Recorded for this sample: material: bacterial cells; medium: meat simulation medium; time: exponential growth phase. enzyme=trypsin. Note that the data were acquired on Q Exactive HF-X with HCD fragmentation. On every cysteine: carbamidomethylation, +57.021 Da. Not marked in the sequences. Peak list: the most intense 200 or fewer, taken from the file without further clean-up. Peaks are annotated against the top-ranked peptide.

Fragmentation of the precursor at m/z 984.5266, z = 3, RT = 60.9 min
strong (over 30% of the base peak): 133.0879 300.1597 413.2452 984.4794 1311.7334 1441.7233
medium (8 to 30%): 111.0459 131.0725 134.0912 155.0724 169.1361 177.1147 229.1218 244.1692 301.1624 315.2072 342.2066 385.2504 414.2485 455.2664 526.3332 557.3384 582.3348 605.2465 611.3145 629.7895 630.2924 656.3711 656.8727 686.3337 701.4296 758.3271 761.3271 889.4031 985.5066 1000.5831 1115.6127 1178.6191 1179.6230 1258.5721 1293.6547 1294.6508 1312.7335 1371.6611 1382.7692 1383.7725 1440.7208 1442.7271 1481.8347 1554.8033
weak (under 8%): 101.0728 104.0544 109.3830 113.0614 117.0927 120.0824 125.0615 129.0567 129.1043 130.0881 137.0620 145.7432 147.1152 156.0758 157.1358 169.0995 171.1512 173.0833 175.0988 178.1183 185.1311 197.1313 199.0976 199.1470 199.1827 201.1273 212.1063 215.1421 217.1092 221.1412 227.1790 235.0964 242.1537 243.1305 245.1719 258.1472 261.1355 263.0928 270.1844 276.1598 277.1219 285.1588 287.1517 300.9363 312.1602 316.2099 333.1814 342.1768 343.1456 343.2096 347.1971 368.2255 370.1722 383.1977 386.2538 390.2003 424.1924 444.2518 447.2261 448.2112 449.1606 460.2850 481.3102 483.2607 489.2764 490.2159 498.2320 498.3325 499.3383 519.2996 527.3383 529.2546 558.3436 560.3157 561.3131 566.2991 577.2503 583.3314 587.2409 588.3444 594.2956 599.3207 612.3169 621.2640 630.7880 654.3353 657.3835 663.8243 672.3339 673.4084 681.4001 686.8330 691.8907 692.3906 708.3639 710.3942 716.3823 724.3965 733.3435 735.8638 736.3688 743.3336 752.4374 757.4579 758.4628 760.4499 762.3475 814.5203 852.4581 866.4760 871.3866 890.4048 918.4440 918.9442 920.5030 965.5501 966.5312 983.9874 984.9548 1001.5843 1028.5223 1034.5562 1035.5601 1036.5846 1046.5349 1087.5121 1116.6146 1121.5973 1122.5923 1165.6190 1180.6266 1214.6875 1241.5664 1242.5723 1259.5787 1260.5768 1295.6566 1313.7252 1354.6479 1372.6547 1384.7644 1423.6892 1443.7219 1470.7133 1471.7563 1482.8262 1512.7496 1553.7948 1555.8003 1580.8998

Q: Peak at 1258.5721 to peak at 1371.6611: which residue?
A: The observed gap, 113.0890, agrees with the residue mass of leucine or isoleucine (L/I), 113.0841.

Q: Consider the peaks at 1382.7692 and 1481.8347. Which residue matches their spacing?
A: The residue matching the gap of 99.0655 is valine (V), residue mass 99.0684.

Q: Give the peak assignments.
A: imm Q at 101.0728 | imm M at 104.0544 | y1-H2O at 129.1043 | y1-NH3 at 130.0881 | y1 at 147.1152 | a2 at 235.0964 | y2-H2O at 258.1472 | b2 at 263.0928 | int. GIV at 270.1844 | y2 at 276.1598 | int. GVQ at 285.1588 | int. GEI at 300.1597 | int. GEI 13C at 301.1624 | int. PVD at 312.1602 | y3 at 347.1971 | int. APVD at 383.1977 | int. GEII at 413.2452 | int. GEII 13C at 414.2485 | b4 at 449.1606 | y4 at 460.2850 | int. PTNGI at 483.2607 | int. PTNGIV at 582.3348 | b6-H2O at 587.2409 | y5 at 588.3444 | b6 at 605.2465 | int. PVDGEI at 611.3145 | int. PVDGEI 13C at 612.3169 | y12^2+ at 656.3711 | y12^2+ 13C at 656.8727 | y13^2+ at 691.8907 | y13^2+ 13C at 692.3906 | y6 at 701.4296 | b8-H2O at 743.3336 | y7 at 814.5203 | b9-H2O at 871.3866 | b9 at 889.4031 | b9 13C at 890.4048 | y9 at 1000.5831 | y9 13C at 1001.5843 | b11 at 1087.5121 | y10 at 1115.6127 | y10 13C at 1116.6146 | y24-H2O^2+ at 1214.6875 | b13 at 1258.5721 | b13 13C at 1259.5787 | b13 13C2 at 1260.5768 | y12 at 1311.7334 | y12 13C at 1312.7335 | b14 at 1371.6611 | b14 13C at 1372.6547 | y13 at 1382.7692 | y13 13C at 1383.7725 | y13 13C2 at 1384.7644 | y14 at 1481.8347 | y14 13C at 1482.8262 | y15 at 1580.8998

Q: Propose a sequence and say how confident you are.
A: MMGEGVGVQPTNGIVVAPVDGEIIQIAEK
Assignment confidence: 99%

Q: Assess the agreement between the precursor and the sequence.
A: Taking 984.5121 as the calculated m/z, the error equals +14.8 ppm.

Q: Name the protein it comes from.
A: PTS glucose transporter subunit IIA (ypqE, A0A1D2KY84, Brochothrix thermosphacta), residues 40 to 68.